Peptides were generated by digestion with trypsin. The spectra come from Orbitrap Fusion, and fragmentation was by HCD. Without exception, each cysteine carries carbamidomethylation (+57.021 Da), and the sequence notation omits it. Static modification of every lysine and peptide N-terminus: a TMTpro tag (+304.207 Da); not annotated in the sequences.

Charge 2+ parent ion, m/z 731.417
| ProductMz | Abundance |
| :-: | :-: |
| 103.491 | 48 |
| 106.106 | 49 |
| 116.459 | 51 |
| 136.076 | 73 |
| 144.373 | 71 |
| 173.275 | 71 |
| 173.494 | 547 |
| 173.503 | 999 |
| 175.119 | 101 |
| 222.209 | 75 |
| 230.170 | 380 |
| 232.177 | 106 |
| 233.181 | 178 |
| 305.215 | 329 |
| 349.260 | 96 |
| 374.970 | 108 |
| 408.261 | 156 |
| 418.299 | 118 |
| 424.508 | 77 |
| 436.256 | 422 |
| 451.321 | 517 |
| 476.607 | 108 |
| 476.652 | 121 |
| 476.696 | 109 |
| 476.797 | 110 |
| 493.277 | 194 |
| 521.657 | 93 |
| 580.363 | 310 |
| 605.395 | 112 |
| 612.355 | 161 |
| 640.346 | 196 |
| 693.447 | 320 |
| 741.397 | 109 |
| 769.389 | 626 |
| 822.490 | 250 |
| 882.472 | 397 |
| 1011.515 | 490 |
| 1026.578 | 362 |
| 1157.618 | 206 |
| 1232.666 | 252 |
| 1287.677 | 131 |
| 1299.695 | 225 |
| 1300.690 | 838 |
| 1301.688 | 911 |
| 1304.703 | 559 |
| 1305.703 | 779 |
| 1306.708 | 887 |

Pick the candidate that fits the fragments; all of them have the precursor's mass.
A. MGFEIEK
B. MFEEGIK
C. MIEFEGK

Chosen: A (MGFEIEK). Matched b and y fragment ions: 11 for A, 4 for B and 4 for C.

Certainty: confident
Assignments: 451.321 (y1), 580.363 (y2), 693.447 (y3), 822.490 (y4), 1026.578 (y6), 436.256 (b1), 493.277 (b2), 640.346 (b3), 769.389 (b4), 882.472 (b5), 1011.515 (b6), 408.261 (a1), 612.355 (a3), 741.397 (a4), 305.215 (whole tag)